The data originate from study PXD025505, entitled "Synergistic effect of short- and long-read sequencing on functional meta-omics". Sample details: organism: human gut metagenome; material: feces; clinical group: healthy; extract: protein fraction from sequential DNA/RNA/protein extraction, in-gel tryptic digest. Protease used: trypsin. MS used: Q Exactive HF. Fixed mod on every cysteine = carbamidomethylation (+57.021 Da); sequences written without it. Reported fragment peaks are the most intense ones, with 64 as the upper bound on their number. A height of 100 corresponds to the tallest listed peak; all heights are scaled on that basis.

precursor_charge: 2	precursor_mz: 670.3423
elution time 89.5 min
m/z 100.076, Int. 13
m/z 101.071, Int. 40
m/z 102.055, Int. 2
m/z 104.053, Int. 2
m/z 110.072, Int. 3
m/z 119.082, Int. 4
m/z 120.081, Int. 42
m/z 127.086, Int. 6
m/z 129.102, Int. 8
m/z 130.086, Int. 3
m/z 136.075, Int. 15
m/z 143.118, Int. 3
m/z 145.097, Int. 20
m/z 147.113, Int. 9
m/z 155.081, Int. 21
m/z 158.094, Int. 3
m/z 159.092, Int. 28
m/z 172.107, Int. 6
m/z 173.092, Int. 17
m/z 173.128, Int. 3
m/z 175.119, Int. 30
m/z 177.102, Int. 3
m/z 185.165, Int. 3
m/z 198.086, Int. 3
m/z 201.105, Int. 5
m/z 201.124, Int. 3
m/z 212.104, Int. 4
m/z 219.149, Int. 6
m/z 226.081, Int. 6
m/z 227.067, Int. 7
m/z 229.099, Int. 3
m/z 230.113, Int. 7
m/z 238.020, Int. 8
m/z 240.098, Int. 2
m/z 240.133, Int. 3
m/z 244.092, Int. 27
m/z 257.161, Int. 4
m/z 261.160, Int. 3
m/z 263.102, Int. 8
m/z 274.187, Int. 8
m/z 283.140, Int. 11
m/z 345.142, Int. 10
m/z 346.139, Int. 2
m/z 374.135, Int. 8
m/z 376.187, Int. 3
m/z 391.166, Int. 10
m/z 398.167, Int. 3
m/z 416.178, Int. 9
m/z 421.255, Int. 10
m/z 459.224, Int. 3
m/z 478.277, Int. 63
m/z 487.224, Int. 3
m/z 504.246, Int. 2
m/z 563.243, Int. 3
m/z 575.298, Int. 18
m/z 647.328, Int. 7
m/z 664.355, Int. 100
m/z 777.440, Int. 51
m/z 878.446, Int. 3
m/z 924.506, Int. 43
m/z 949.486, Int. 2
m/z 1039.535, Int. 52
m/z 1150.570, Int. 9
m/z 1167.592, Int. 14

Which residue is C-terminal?
R, that is, arginine.

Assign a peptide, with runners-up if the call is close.
ATQDFLWGFVR
Probability: 99%

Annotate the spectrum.
immonium Q: 101.071
immonium F: 120.081
a2: 145.097
b2-H2O: 155.081
y1-NH3: 158.094
immonium W: 159.092
b2: 173.092
y1: 175.119
int TQ-H2O: 212.104
int TQ: 230.113
int QD: 244.092
y2-NH3: 257.161
int FL: 261.160
int DF: 263.102
y2: 274.187
b3-H2O: 283.140
int TQD: 345.142
int DFL: 376.187
b4-H2O: 398.167
b4: 416.178
y3: 421.255
y4: 478.277
int QDFL: 504.246
b5: 563.243
y9-H2O(2+): 575.298
y5-NH3: 647.328
y5: 664.355
y6: 777.440
y7: 924.506
y8: 1039.535
y9-NH3: 1150.570
y9: 1167.592

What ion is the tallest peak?
m/z 664.355, ion y5, the last 5 residues (WGFVR), charge 1+.

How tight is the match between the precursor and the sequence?
Referenced to the computed m/z of 670.3433, the error is -1.5 ppm.

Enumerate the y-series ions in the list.
y1, y2, y3, y4, y5, y6, y7, y8 and y9.

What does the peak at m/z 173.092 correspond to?
Assignment for m/z 173.092: b2, i.e. the first 2 residues (AT), charge 1+.